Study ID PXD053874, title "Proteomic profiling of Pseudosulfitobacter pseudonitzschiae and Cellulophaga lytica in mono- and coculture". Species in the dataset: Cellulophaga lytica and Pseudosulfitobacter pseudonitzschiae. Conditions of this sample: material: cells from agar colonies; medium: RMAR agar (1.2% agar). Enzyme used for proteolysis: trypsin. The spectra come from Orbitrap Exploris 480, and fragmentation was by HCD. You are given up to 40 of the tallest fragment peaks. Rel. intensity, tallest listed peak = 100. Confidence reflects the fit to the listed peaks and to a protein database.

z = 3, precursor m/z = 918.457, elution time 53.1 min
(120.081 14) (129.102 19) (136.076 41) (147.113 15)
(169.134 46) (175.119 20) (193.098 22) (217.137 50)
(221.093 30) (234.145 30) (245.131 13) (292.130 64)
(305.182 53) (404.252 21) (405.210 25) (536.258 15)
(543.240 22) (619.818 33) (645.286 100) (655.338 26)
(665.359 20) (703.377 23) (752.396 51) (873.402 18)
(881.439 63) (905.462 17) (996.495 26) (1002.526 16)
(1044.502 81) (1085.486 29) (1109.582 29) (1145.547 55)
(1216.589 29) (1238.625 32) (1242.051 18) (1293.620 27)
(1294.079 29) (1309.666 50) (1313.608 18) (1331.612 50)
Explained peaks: y1 +K (147.113), y2 +S (234.145), y3 +A (305.182), y4 +V (404.252), y6 +NF (665.359), y7 +S (752.396), y8 +E (881.439), y9 +Y (1044.502), y10 +T (1145.547), y11 +A (1216.589), y12 +D (1331.612), b2 +GY (221.093), b3 +A (292.130), b4 +L (405.210), b5 +M (536.258), b9 (996.495), b10 +L (1109.582), b11 +E (1238.625), b11^2 (619.818), b12 +A (1309.666), b12^2 (655.338), y1-H2O (129.102), y12-H2O (1313.608), a2 (193.098), internal LM-CO (217.137), internal LM (245.131), F immonium (120.081), Y immonium (136.076)
Proposed peptide: GYALMANKFLEAIDATYESNFVASK
Confidence in the match: 99%
Molecular formula: C125H189N29O39S
Theoretical neutral mass: 2752.3418 Da
Backbone bonds with an ion: 19 of 24
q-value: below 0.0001